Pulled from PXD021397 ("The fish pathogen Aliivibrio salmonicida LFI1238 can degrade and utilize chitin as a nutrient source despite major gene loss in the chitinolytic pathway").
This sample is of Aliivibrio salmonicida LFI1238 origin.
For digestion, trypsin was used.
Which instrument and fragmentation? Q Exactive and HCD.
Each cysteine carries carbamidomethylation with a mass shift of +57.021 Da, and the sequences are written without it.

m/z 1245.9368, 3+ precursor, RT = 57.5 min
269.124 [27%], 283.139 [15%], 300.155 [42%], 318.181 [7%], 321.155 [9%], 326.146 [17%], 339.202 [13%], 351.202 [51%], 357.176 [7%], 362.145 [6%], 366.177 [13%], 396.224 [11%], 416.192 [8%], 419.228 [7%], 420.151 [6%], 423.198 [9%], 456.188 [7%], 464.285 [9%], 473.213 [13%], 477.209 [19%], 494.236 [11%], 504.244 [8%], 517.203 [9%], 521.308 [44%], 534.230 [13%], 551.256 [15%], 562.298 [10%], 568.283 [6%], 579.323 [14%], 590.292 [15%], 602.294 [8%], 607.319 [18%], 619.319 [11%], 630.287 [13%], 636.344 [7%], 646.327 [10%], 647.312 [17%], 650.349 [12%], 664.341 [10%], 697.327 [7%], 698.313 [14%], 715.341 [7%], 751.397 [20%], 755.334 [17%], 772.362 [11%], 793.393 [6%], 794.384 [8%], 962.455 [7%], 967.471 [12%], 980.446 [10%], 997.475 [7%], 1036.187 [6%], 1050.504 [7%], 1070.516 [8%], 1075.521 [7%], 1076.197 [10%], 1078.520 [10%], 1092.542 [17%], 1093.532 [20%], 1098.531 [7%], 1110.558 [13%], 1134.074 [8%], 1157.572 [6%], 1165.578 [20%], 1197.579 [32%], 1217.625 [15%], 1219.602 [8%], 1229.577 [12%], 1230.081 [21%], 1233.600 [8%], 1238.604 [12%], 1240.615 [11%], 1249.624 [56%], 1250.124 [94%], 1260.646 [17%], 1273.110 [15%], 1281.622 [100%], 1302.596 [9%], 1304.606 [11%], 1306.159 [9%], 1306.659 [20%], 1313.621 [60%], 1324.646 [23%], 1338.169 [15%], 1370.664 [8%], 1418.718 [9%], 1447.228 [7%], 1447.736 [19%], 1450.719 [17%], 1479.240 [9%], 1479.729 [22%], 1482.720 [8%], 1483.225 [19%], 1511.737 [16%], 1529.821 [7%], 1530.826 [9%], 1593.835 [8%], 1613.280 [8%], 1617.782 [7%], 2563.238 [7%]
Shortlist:
#1 GELFGPNGPQLPAPNMLM[Dioxidation]MDRIPLM[Oxidation]SETEGLFGK, probability 15%
#2 GELFGPNGPQLPAPNMLMM[Dioxidation]DRIPLM[Oxidation]SETEGLFGK, probability 10%
#3 GELFGPNGPQLPAPNM[Dioxidation]LMMDRIPLM[Oxidation]SETEGLFGK, probability 10%
Positional isomers that this scan does not fully resolve.
Precursor neutral mass: 3734.789 Da
Ion assignments (first sequence):
int(GPN) 269.124
int(GPQ) 283.139
b3 300.155
int(LFG) 318.181
int(GPNG) 326.146
int(PQL) 339.202
y3 351.202
int(PNGP) 366.177
int(GPQL) 396.224
int(FGPN) 416.192
y4 464.285
int(PNGPQ) 494.236
b5 504.244
y5 521.308
int(PNGPQL) 607.319
y6 650.349
b7-18 697.327
b7-17 698.313
b7 715.341
y7 751.397
b8-17 755.334
b8 772.362
y9 967.471
b10-17 980.446
b10 997.475
y10-64 1050.504
b11-18 1092.542
b11-17 1093.532
b11 1110.558
b22-18(2+) 1197.579
y21(2+) 1229.577
y21(2+)+i 1230.081
b13-18 1260.646
y23-64(2+) 1281.622
y23-18(2+) 1304.606
y23(2+) 1313.621
y12 1324.646
y26-64(2+) 1450.719
y26(2+) 1482.720
y26(2+)+i 1483.225
y14-64 1529.821
y14-64+i 1530.826
y14 1593.835